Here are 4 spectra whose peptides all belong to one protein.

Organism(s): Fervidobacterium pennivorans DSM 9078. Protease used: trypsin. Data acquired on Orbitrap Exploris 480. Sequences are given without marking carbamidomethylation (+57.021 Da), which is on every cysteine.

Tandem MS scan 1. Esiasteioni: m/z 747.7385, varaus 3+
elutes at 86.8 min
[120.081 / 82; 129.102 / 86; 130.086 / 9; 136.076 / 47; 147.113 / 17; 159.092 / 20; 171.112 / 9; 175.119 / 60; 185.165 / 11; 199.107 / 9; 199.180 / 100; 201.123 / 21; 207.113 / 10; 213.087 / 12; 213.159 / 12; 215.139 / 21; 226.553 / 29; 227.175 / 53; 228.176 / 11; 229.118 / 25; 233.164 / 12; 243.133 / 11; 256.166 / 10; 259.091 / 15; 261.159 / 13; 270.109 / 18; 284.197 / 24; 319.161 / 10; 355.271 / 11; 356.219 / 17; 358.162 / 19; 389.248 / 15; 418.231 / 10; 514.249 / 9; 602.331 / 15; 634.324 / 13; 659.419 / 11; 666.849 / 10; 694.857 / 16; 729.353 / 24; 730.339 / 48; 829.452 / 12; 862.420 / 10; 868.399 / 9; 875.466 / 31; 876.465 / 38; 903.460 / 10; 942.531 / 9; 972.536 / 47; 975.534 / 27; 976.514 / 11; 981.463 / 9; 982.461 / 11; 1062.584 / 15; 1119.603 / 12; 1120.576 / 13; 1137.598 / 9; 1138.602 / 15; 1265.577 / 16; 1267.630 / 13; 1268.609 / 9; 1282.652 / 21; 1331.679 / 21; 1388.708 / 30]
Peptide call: LIGVVEEIGPDFPTDLKVGDK, almost certain
Marked peaks: 199.18 is a2, 129.10 is y1-18, 120.08 is imm. F, 227.18 is b2, 972.54 is y9, 1388.71 is y13, 284.20 is b3, 1331.68 is y12, 358.16 is VEE internal, 270.11 is GPD internal, 147.11 is y1, 694.86 is y13^2, 1119.60 is y10, 418.23 is y4, 256.17 is GVV internal, 319.16 is y3, 130.09 is y1-17

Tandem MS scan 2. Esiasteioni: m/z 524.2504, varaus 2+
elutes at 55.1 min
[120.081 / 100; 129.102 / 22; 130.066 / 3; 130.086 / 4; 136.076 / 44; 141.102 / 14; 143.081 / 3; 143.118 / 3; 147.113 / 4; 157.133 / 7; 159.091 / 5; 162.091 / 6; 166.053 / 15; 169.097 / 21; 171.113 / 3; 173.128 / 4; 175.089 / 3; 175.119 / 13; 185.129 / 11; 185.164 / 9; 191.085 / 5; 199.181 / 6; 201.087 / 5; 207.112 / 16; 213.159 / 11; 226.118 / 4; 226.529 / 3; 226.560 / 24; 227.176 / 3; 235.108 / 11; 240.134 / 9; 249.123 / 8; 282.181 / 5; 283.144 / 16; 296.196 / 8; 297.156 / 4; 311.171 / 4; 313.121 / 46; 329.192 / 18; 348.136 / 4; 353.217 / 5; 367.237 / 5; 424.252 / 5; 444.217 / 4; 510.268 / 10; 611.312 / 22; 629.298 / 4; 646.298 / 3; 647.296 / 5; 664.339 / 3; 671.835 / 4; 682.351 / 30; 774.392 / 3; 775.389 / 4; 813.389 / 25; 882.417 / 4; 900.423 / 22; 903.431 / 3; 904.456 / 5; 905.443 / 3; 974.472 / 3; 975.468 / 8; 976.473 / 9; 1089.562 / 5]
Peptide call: FSMATSFTR, almost certain
Marked peaks: 120.08 is imm. F, 682.35 is y6, 813.39 is y7, 611.31 is y5, 900.42 is y8, 207.11 is a2, 175.12 is y1, 235.11 is b2, 510.27 is y4, 297.16 is y5-18^2, 348.14 is b3-18, 882.42 is y8-18, 664.34 is y6-18

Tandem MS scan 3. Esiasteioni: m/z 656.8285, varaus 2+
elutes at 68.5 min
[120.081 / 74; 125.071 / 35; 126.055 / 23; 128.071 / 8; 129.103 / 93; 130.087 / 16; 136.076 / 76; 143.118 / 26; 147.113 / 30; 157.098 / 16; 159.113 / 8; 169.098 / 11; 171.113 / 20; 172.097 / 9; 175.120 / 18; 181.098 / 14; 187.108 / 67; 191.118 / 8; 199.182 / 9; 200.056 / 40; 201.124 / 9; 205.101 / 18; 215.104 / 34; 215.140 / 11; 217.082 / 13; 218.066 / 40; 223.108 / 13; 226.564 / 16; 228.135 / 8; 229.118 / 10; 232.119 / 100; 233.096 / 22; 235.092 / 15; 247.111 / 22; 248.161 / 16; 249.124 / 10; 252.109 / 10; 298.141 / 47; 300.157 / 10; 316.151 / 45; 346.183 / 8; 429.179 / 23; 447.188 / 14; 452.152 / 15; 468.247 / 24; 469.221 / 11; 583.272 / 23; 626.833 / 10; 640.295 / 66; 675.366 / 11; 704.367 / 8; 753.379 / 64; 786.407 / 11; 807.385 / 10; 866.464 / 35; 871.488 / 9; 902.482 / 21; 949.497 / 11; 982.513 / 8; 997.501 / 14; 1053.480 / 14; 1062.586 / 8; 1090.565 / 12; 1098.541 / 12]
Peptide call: DVTMIIGN(+0.98)GYTK, almost certain
Marked peaks: 129.10 is y1-18, 136.08 is imm. Y, 187.11 is a2, 640.30 is y6, 753.38 is y7, 298.14 is b3-18, 316.15 is b3, 866.46 is y8, 215.10 is b2, 147.11 is y1, 143.12 is IG-28 internal, 468.25 is y4, 429.18 is b4-18, 583.27 is y5, 233.10 is TM internal, 171.11 is IG internal, 205.10 is TM-28 internal, 130.09 is y1-17, 248.16 is y2, 447.19 is b4, 997.50 is y9, 1098.54 is y10, 201.12 is VT internal, 346.18 is TMI internal

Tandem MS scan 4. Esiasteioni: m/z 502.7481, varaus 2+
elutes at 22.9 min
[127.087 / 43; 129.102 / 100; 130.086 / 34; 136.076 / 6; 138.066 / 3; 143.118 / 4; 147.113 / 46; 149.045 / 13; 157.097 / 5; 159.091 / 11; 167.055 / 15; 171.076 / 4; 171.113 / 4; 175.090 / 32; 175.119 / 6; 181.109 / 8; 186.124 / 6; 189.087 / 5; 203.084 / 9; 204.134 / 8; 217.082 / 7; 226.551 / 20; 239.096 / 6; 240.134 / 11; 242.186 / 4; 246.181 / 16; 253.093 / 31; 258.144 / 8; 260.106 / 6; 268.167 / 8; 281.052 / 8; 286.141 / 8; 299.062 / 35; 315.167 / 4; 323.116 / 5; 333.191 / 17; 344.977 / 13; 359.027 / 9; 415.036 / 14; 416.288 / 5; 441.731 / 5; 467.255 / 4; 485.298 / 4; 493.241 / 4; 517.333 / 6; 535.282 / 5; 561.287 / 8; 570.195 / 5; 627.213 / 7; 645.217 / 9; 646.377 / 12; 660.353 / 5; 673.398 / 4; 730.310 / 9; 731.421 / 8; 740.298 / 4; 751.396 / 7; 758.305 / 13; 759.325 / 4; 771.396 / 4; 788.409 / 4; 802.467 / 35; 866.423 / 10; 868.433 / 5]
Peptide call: TDQVDIEGK, almost certain
Marked peaks: 129.10 is y1-18, 147.11 is y1, 130.09 is y1-17, 204.13 is y2, 561.29 is y5, 217.08 is b2, 186.12 is y2-18, 189.09 is a2, 660.35 is y6, 315.17 is y3-18, 788.41 is y7, 771.40 is y7-17

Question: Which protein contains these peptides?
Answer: Theronine dehydrogenase-like Zn-dependent dehydrogenase (Ferpe_0540, H9UAY5).

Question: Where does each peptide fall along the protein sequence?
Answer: LIGVVEEIGPDFPTDLKVGDK (92-112), TDQVDIEGK (136-144), FSMATSFTR (290-298), DVTMIIGNGYTK (309-320).

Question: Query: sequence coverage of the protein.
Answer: Coverage 15% (51/345 residues).